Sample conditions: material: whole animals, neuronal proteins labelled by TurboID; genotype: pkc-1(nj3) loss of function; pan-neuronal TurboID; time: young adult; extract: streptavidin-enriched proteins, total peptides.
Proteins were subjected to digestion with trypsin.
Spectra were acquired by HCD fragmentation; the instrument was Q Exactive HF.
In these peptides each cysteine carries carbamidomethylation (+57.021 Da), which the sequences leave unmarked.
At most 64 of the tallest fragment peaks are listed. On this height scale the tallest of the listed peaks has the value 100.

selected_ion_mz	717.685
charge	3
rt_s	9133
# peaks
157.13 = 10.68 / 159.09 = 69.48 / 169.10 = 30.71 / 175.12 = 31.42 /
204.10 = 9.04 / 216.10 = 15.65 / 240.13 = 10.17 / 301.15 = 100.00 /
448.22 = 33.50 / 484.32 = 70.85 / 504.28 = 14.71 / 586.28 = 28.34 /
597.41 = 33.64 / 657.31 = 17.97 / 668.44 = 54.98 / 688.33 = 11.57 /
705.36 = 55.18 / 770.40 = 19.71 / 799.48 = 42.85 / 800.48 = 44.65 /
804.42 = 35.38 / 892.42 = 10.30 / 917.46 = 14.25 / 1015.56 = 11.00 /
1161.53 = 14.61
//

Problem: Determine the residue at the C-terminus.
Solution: Asparagine, N.

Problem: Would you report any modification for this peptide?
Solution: None.

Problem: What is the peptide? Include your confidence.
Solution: GKDDAVALFDEWVEKFPAN
Conf.: almost certain
Close rivals: -

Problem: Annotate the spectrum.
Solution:
* 159.09 = imm(W)
* 169.10 = b2-NH3
* 204.10 = y2
* 301.15 = b3
* 448.22 = y4
* 504.28 = int. VEKF
* 586.28 = b6
* 657.31 = b7
* 688.33 = y6-NH3
* 705.36 = y6
* 770.40 = b8
* 804.42 = y7
* 917.46 = b9
* 1161.53 = b11

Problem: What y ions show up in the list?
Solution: y2, y4, y6 and y7.

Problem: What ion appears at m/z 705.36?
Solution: m/z 705.36, ion y6, the last 6 residues (EKFPAN), charge 1+.

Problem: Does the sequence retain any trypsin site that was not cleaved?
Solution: 2 (after K2 and K15).